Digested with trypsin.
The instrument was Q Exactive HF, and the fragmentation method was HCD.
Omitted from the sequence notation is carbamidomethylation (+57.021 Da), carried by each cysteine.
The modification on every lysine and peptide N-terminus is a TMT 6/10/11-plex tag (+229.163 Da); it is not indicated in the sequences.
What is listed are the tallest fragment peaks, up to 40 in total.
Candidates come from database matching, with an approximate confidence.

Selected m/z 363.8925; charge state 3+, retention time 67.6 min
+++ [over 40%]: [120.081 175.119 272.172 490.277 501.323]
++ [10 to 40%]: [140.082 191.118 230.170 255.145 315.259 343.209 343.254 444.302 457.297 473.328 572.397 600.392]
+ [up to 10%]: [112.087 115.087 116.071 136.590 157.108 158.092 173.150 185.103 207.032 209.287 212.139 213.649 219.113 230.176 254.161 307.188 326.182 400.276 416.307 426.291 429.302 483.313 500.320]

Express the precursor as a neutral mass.
Neutral mass = 3 × (m/z − 1.00728) = 1088.656 Da.

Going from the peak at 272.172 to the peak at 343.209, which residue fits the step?
Gap of 71.037 observed, consistent with residue mass 71.037 for alanine (A).

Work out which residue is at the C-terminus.
Arginine, symbol R.

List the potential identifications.
#1 LTGVFAPR: confident

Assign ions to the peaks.
175.119 -> y1, 272.172 -> y2, 136.590 -> y2^2+, 343.209 -> y3, 490.277 -> y4, 343.254 -> b1, 444.302 -> b2, 501.323 -> b3, 600.392 -> b4, 157.108 -> y1-H2O, 158.092 -> y1-NH3, 254.161 -> y2-H2O, 255.145 -> y2-NH3, 326.182 -> y3-NH3, 426.291 -> b2-H2O, 483.313 -> b3-H2O, 315.259 -> a1, 416.307 -> a2, 473.328 -> a3, 572.397 -> a4, 191.118 -> int. FA-CO, 219.113 -> int. FA, 112.087 -> immonium R-NH3, 120.081 -> immonium F, 230.170 -> whole tag

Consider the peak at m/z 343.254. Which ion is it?
m/z 343.254 is labelled b1, which refers to the first residue (L), charge 1+.